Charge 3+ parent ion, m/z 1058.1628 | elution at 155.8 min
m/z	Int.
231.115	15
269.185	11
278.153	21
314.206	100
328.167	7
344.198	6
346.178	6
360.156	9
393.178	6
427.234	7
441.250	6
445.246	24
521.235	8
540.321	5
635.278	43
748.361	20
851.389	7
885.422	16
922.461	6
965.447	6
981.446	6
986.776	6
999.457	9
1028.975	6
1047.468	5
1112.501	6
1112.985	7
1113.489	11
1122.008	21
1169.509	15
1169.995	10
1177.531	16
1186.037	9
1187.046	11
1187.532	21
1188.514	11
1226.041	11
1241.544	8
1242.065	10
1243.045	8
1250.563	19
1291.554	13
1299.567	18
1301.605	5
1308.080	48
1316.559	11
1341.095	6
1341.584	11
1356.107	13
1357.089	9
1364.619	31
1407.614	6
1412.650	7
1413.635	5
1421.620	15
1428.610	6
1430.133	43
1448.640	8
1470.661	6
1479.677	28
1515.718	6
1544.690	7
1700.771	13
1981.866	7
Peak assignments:
278.15 → y2
393.18 → y3
521.24 → y4
635.28 → y5
748.36 → y6
885.42 → y7
999.46 → y8
1187.53 → y10
1316.56 → y11
1544.69 → y13
1700.77 → y14
1028.98 → y17^2
1122.01 → y19^2
1186.04 → y20^2
1250.56 → y21^2
1308.08 → y22^2
1364.62 → y23^2
1430.13 → y24^2
1479.68 → y25^2
986.78 → y25^3
314.21 → b3
445.25 → b4
981.45 → y8-H2O
1112.50 → y9-H2O
1113.49 → y9-NH3
1169.51 → y10-H2O
1177.53 → y20-NH3^2
1241.54 → y21-H2O^2
1356.11 → y23-NH3^2
1421.62 → y24-NH3^2
1470.66 → y25-H2O^2
427.23 → b4-H2O
540.32 → b5-H2O
231.12 → internal VM
344.20 → internal LVM
360.16 → internal MLD
Candidate sequences:
  TLVMLDEQGEQLDRVEEGMNHINQDMK (prob. 99%)
Formula: C130H214N38O48S3
Precursor error: +1.0 ppm
Intensity explained: 74%
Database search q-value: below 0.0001
Measured neutral mass: 3171.467 Da
Residues whose order the peaks leave open: T1-L2, G9-E10, Q11-D13, V15-E16, G18-M19, M26-K27

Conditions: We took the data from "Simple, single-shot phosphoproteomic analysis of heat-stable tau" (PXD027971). The study covers Macaca mulatta and Rattus norvegicus. Conditions of this sample: material: dorsolateral prefrontal cortex; time: 19.5 years of age; age group: aged, low tau phosphorylation; extract: heat-stable fraction, total lysate (unenriched). For digestion, trypsin was used. The spectra were recorded on Q Exactive.